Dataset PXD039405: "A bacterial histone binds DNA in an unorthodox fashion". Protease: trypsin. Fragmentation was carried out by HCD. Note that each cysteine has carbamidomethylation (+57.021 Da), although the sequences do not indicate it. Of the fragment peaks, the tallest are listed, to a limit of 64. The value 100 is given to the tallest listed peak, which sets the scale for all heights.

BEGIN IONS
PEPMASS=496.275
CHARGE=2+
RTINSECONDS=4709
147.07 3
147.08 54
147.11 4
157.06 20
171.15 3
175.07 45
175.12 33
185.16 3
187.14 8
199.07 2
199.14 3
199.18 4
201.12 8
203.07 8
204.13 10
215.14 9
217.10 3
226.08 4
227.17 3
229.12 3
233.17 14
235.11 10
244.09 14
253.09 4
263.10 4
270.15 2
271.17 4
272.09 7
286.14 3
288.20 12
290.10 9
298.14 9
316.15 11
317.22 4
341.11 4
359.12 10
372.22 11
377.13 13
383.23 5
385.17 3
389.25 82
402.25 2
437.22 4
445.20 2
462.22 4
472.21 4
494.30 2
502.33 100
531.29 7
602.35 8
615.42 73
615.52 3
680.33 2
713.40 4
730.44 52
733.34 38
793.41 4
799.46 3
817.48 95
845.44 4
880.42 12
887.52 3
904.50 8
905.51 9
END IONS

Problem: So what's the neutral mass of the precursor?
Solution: The calculation (m/z − 1.00728) × 2 returns 990.535 Da.

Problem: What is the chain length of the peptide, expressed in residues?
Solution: Residue count: 9.

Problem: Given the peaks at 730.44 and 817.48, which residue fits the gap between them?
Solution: The gap amounts to 87.04; the matching residue is serine (S) at residue mass 87.03.

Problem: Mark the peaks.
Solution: a2 (147.08), b2-H2O (157.06), b2 (175.07), y1 (175.12), IT-CO internal (187.14), LI-CO internal (199.18), DL-CO internal (201.12), SD internal (203.07), IT internal (215.14), LI internal (227.17), DL internal (229.12), b3-H2O (244.09), y2-NH3 (271.17), SSD-H2O internal (272.09), y2 (288.20), SSD internal (290.10), SDL-H2O internal (298.14), SDL internal (316.15), b4-H2O (359.12), y3-NH3 (372.22), b4 (377.13), y3 (389.25), b5-H2O (472.21), y4 (502.33), y5 (615.42), y6 (730.44), y7-H2O (799.46), y7 (817.48), y8 (904.50), y8 13C (905.51)

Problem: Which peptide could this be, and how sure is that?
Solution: SSSDLITIR
Certainty: 99%

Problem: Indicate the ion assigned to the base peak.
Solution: mz=502.33; ion=y4; description=the last 4 residues (ITIR), charge 1+